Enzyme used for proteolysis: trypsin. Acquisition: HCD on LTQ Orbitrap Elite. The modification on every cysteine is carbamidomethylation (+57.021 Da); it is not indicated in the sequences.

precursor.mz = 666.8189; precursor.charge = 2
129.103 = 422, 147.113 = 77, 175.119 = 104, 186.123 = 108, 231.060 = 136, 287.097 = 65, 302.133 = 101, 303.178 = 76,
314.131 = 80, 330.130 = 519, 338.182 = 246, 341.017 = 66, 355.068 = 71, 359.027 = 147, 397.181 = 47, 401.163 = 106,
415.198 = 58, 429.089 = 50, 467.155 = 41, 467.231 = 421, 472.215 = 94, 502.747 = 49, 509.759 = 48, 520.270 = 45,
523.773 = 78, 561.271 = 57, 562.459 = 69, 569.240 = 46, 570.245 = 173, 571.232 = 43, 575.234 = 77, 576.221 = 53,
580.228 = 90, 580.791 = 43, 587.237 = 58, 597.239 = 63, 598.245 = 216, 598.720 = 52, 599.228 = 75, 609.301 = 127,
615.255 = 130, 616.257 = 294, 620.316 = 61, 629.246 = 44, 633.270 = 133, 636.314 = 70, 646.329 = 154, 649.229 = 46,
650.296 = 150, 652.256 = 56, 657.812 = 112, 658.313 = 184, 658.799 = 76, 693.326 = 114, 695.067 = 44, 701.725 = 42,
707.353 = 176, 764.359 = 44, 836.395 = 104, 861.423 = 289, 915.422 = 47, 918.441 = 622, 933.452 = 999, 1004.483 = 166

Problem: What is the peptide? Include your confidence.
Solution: DGGGKGPAGGFEQR (firm)

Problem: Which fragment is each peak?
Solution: y1 (175.12), y2 (303.18), y5 (636.31), y6 (693.33), y7 (764.36), y8 (861.42), y9 (918.44), y10(2+) (523.77), y12(2+) (580.79), y13(2+) (609.30), b4 (287.10), b5 (415.20), b6 (472.22), y4-18 (561.27), b5-18 (397.18), p-18(2+) (657.81), p-17(2+) (658.31)